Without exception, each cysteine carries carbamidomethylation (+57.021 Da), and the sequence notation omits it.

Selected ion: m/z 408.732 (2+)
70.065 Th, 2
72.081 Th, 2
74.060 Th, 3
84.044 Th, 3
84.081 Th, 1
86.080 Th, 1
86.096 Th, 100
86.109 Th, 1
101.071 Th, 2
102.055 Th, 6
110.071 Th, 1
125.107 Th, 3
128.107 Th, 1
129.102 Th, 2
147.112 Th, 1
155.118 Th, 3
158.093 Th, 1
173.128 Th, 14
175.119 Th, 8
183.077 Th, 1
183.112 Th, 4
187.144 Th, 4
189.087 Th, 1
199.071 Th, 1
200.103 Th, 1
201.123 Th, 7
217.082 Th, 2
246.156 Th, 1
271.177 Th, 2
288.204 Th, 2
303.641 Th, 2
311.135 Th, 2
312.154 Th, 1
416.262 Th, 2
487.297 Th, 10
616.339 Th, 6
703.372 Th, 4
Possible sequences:
  LSEAQLR	99%
Modified residues: none
Elemental formula: C34H61N11O12
Cleavages seen: 6 of 6
Neutral mass: 815.449 Da
Order taken from the database: none
Fragment assignments: 86.096 (L/I immonium), 173.128 (a2), 487.297 (y4), 175.119 (y1), 201.123 (b2), 616.339 (y5), 102.055 (E immonium), 703.372 (y6), 183.112 (b2-18), 84.044 (E-18 immonium), 416.262 (y3), 101.071 (Q immonium), 217.082 (int SE), 288.204 (y2), 271.177 (y2-17), 158.093 (y1-17), 199.071 (int SE-18), 200.103 (int AQ), 312.154 (b3-18), 189.087 (int SE-28)

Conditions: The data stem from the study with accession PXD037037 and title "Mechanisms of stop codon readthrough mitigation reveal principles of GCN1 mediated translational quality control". Species listed for the study: Caenorhabditis elegans and Homo sapiens. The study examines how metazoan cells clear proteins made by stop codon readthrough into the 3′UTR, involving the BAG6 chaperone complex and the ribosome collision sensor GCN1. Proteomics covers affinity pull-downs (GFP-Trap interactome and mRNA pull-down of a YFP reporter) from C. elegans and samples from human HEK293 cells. Cleaved with trypsin. Fragmentation: HCD; instrument: Q Exactive HF.